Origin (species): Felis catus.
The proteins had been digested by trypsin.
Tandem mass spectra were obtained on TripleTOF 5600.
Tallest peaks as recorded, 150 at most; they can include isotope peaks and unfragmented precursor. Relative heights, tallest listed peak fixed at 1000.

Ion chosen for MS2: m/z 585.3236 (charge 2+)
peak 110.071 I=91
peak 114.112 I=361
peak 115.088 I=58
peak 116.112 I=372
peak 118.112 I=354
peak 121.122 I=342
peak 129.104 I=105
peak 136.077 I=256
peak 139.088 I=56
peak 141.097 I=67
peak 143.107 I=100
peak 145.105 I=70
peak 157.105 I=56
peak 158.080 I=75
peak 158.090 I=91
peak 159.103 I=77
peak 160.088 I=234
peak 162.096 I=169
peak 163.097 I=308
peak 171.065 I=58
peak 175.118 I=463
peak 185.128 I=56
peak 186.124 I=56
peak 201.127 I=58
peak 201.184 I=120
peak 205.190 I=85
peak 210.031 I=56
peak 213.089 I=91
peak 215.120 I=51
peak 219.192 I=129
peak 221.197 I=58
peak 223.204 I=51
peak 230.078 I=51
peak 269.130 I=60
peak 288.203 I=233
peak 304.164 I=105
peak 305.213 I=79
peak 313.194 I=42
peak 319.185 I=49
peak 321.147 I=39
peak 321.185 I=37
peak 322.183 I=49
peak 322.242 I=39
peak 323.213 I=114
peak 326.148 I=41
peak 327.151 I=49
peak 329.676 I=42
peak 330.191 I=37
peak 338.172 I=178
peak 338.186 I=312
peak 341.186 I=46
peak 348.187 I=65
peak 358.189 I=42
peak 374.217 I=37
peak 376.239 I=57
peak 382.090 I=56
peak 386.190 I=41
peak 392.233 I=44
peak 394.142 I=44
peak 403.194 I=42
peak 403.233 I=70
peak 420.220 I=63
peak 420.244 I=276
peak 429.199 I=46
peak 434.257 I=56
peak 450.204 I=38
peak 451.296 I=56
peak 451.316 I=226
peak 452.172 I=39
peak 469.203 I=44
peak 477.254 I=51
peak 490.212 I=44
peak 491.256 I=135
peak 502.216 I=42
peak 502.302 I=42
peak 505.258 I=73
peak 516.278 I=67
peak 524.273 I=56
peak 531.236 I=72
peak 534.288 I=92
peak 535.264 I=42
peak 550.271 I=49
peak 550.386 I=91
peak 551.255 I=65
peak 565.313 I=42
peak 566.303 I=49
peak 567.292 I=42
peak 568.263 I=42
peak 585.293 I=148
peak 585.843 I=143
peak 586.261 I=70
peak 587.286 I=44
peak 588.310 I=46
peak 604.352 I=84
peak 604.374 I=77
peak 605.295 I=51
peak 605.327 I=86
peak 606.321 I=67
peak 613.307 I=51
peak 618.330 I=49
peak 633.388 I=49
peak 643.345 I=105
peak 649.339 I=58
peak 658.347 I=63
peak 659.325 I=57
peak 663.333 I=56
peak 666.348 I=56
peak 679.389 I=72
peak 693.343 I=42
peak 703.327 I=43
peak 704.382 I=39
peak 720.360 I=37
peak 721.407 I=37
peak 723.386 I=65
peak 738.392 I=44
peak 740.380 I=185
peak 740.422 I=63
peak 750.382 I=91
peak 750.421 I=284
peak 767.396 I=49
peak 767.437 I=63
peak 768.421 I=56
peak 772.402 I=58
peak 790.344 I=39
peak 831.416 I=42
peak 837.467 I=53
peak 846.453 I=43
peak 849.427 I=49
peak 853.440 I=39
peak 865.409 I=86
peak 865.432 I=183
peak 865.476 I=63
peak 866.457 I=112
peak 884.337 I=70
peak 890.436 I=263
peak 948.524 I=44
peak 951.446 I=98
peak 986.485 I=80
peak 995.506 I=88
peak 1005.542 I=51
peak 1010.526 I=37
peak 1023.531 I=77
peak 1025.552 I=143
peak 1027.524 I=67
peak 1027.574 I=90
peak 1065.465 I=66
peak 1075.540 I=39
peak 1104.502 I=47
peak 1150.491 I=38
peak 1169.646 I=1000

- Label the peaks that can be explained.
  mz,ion
175.118,y(1)
304.164,y(2)
403.233,y(3)
566.303,y(4)
679.389,y(5)
750.421,y(6)
420.244,b(1)
604.352,b(3)
767.437,b(4)
158.090,y(1)-NH3
136.077,immonium Y
305.213,tag ion
114.112,reporter
116.112,reporter
118.112,reporter
121.122,reporter

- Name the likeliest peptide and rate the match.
  (itraq8)-DALYVER
Est. probability: 99%
Close rivals: -

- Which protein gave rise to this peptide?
  AIG1-type G domain-containing protein (A0ABI8AAE0), residues 407 to 413.

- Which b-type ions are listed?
  b1, b3 and b4.

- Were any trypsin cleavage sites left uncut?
  There are none.